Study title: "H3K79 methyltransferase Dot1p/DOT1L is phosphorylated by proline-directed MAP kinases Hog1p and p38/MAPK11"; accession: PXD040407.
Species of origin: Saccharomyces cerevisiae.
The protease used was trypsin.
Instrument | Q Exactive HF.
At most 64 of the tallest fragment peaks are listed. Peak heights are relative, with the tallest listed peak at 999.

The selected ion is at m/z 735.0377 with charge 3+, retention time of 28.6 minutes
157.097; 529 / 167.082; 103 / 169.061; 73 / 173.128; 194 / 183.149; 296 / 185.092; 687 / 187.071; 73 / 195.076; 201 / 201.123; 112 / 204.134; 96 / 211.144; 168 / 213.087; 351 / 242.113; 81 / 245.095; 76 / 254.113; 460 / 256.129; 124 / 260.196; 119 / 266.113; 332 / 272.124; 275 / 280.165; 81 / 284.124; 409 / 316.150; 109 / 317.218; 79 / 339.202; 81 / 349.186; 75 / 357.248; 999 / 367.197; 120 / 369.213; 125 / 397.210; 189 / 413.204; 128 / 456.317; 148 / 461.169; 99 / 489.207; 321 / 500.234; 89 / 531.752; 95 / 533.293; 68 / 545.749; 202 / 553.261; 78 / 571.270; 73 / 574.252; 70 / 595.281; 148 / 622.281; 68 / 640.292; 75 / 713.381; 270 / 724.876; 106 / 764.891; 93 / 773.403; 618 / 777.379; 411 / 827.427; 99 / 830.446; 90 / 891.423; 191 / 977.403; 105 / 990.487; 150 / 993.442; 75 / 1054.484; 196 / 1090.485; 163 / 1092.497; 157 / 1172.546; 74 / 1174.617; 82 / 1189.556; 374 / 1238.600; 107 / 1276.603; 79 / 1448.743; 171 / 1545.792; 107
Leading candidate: SPSIDASPPENNSSHNIVPIK
ID confidence: 0.90
Modified residues: none
Error: -0.2 ppm
Backbone bonds with an ion: 9 of 20
Precursor neutral mass: 2202.091 Da
Identified fragments:
157.097	a2
167.082	b2-H2O
173.128	SI-CO internal
183.149	PI-CO internal
185.092	b2
187.071	DA internal
201.123	SI internal
211.144	PI internal
254.113	b3-H2O
256.129	ASP internal
260.196	y2
272.124	b3
316.150	SID internal
357.248	y3
367.197	b4-H2O
413.204	PSID internal
456.317	y4
500.234	b5
553.261	b6-H2O
571.270	b6
640.292	b7-H2O
724.876	y13++
764.891	y14-NH3++
773.403	y14++
1448.743	y13
1545.792	y14